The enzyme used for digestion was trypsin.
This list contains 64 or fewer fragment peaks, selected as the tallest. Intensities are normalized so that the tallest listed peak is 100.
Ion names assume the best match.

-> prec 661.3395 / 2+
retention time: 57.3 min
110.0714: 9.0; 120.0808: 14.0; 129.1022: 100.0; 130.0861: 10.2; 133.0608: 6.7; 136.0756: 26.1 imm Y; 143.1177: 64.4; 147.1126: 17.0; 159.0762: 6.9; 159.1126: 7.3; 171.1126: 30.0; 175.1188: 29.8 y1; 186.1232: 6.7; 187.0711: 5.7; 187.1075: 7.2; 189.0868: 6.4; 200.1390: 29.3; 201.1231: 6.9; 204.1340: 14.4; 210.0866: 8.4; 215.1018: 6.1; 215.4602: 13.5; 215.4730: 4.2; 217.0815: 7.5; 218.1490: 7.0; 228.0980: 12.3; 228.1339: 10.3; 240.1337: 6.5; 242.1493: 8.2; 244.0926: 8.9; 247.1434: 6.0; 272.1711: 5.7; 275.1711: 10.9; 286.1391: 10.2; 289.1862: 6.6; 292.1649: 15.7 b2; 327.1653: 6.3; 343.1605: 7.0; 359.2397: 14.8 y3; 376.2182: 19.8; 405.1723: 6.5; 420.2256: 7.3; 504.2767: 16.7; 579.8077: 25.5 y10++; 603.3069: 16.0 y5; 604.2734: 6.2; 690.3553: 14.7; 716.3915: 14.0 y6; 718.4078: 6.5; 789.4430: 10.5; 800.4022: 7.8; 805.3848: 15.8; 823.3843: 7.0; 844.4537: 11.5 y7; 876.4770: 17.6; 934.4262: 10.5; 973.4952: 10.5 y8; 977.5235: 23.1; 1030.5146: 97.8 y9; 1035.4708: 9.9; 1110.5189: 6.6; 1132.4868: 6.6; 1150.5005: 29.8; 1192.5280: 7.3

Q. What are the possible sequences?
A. {"YKGEQIEDIAR": "firm"}

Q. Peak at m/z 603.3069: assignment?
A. m/z 603.3069 is due to y5, that is, the last 5 residues (EDIAR), charge 1+.